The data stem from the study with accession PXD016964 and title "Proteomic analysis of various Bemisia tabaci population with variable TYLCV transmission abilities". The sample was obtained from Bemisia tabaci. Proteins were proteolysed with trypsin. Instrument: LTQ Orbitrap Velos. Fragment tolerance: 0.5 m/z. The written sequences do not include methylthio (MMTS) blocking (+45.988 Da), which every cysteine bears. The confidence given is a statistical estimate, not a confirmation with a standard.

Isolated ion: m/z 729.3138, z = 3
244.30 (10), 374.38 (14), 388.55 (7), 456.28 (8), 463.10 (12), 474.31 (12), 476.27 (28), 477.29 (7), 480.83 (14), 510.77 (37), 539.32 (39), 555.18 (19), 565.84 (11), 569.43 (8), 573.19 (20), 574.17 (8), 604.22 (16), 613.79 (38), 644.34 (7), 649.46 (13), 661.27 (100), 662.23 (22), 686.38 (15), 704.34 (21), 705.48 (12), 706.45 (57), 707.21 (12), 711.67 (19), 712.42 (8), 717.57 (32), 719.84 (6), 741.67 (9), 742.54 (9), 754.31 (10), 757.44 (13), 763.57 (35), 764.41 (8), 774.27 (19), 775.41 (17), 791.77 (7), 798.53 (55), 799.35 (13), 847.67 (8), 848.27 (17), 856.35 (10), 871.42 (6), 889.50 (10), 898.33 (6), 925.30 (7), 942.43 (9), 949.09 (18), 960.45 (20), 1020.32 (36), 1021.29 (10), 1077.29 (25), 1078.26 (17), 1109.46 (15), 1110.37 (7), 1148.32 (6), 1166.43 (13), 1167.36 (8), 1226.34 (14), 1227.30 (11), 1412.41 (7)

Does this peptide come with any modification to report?
No reportable modification.

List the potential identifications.
EFGGTVLANACGPCIGQWDR
Est. probability: 0.99

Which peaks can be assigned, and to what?
476.27 → y3
477.29 → y3 isotope
480.83 → b10++
510.77 → y8++
539.32 → y9++
555.18 → b11++
573.19 → b6-H2O
574.17 → b6-H2O isotope
604.22 → y4
613.79 → y10++
644.34 → y5-NH3
649.46 → y11++
661.27 → y5
662.23 → y5 isotope
686.38 → b7-H2O
704.34 → b7
705.48 → b7 isotope
706.45 → y12++
741.67 → y13++
754.31 → b15-H2O++
757.44 → b8-H2O or y6-NH3
763.57 → b15++
774.27 → y6
791.77 → b16++
798.53 → y14++
848.27 → y15++
856.35 → b17++
871.42 → b9-H2O
889.50 → b9 or y16-H2O++
898.33 → y16++
942.43 → b10-H2O
949.09 → b18++
960.45 → b10
1020.32 → y8
1021.29 → y8 isotope
1077.29 → y9
1078.26 → y9 isotope
1109.46 → b11
1110.37 → b11 isotope
1166.43 → b12
1167.36 → b12 isotope
1226.34 → y10
1227.30 → y10 isotope
1412.41 → b14